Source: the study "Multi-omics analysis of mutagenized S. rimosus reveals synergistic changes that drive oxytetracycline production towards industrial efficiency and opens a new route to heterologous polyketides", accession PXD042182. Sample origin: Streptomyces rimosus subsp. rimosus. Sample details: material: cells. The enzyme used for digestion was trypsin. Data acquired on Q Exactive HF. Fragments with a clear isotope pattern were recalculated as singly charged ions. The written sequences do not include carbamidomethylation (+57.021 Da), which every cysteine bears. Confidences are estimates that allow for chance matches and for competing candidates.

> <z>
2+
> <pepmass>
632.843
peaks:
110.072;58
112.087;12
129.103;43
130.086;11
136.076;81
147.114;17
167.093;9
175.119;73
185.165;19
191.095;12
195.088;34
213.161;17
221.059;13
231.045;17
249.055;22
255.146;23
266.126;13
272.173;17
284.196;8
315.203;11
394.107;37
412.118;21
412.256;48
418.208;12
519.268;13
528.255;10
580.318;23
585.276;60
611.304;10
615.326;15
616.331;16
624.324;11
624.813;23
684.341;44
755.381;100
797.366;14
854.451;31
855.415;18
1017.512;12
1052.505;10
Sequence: VLAAIADNHNAR (70%); alternatively YARVSREQAGK (5%); alternatively something unlisted (25%)
The fragments do not clearly separate these candidates.
Precursor neutral mass: 1263.671 Da
Fragment assignments, assuming the first: 175.12 [y1]; 611.30 [y5]; 797.37 [y7]; 213.16 [b2]; 284.20 [b3]; 185.17 [a2]; 624.32 [precursor-NH3^2]; 110.07 [imm. H]; 112.09 [imm. R-NH3]